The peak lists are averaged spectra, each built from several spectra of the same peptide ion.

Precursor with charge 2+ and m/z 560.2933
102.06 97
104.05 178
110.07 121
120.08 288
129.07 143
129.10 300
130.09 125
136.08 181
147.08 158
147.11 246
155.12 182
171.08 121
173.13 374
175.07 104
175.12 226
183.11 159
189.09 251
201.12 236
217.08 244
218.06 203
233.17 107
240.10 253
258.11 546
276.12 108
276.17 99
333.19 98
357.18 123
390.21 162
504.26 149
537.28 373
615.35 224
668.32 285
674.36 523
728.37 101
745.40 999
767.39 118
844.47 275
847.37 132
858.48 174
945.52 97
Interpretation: SSTVAGLNGWK, 0.99
Elemental formula: C49H78N14O16
Calculated monoisotopic mass: 1118.5720 Da
Matched intensity: 61%
Backbone bonds with an ion: 8 of 10
Stretches of unproven order: G6-L7
Peaks accounted for:
147.11,y1
333.19,y2
390.21,y3
504.26,y4
674.36,y6
745.40,y7
844.47,y8
945.52,y9
175.07,b2
276.12,b3
129.10,y1-H2O
130.09,y1-NH3
728.37,y7-NH3
258.11,b3-H2O
357.18,b4-H2O
147.08,a2
129.07,AG internal
171.08,ST-H2O internal
173.13,TV-CO internal
183.11,TV-H2O internal
189.09,ST internal
201.12,TV internal

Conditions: organism=Escherichia coli. Tandem mass spectra were obtained by HCD.